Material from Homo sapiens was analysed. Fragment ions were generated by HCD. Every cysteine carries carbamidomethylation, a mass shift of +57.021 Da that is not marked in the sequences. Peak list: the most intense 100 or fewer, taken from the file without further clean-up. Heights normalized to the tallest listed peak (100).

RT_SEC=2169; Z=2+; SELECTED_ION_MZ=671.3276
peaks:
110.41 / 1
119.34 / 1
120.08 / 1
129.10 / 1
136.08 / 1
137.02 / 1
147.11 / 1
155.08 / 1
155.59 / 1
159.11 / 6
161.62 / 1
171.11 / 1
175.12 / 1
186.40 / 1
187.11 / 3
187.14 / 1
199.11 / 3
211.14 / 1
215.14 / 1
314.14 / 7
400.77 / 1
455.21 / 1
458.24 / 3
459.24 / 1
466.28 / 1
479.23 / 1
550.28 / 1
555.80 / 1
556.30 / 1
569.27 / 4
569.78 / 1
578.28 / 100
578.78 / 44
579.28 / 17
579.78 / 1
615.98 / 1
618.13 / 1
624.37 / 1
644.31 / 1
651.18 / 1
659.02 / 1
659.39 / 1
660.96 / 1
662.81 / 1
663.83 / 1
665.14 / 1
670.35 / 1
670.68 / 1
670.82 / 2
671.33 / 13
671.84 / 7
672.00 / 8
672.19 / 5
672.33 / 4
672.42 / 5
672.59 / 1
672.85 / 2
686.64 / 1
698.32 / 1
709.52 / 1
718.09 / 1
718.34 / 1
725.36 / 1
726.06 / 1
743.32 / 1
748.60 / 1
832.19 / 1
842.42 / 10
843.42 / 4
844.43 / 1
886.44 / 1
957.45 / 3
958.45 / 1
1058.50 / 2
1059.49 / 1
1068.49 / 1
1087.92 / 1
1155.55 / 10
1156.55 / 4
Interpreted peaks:
175.12: y1 +R
458.24: y4 +GPE
644.31: y5 +W
842.42: y7 +PT
957.45: y8 +D
479.23: y8++
1058.50: y9 +T
1155.55: y10 +P
578.28: y10++
187.11: b2 +SV
569.27: y10-H2O++
159.11: a2
662.81: parent-NH3++
671.33: parent++
155.08: internal-GP
171.11: internal-PT-CO
199.11: internal-PT
314.14: internal-PTD
698.32: internal-PTDPTW
459.24: y4 13C
569.78: y10-H2O++ 13C
578.78: y10++ 13C
579.28: y10++ 13C2
579.78: y10++ 13C3
843.42: y7 13C
958.45: y8 13C
1059.49: y9 13C
1156.55: y10 13C
Assignment: SVPTDPTWGPER, 90%
Mods: none; Calculated monoisotopic mass: 1340.6361 Da; Bonds covered: 7 of 11; From protein: Sal-like protein 2 (SALL2, Q9Y467); Location: 105-116; Taxon: Homo sapiens